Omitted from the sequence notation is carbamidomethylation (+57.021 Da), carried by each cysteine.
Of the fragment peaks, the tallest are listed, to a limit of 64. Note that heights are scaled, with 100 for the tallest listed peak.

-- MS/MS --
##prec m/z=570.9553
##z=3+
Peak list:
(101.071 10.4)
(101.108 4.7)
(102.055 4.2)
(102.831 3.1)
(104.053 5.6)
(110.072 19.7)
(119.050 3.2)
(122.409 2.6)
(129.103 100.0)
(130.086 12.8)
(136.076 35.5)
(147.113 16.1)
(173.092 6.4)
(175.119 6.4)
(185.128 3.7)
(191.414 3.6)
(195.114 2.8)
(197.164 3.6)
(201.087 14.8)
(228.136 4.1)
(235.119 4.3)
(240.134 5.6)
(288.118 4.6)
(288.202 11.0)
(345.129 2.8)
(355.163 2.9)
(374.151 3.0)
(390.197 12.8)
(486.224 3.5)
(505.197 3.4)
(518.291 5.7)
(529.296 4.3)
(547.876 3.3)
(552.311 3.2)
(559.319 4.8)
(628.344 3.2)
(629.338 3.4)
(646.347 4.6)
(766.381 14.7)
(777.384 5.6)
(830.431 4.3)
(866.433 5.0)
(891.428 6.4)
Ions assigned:
  147.113 y(1)
  390.197 y(3)
  518.291 y(4)
  646.347 y(5)
  777.384 y(6)
  891.428 y(7)
  529.296 b(5)
  129.103 y(1)-H2O
  130.086 y(1)-NH3
  628.344 y(5)-H2O
  101.108 a(1)
  288.118 int. AES
  101.071 imm. Q
  102.055 imm. E
  104.053 imm. M
  136.076 imm. Y
Best candidate: KLAESYQNMQKNEK 0.99
PTMs: none
Calculated monoisotopic mass: 1709.8407 Da
Precursor error: +2.0 ppm
Share of listed intensity explained: 61%
Protein: Nascent polypeptide-associated complex subunit beta (npc-2, Q7SDU4)
Taxon: Neurospora crassa
Precursor neutral mass: 1709.844 Da
Order not shown by the fragments: K1-S5, Y6-Q7, N12-E13

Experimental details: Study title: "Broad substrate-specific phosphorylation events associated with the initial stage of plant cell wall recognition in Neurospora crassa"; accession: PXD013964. The biological material was derived from Neurospora crassa. Recorded for this sample: strain: FGSC 2489; genotype: wild type; medium: Vogel's salts, pre-grown on 2% sucrose; treatment: D-galacturonic acid + L-rhamnose; dose: 1 mM each; time: 2 minute. The protein sample was treated with trypsin for digestion. Recorded on Q Exactive.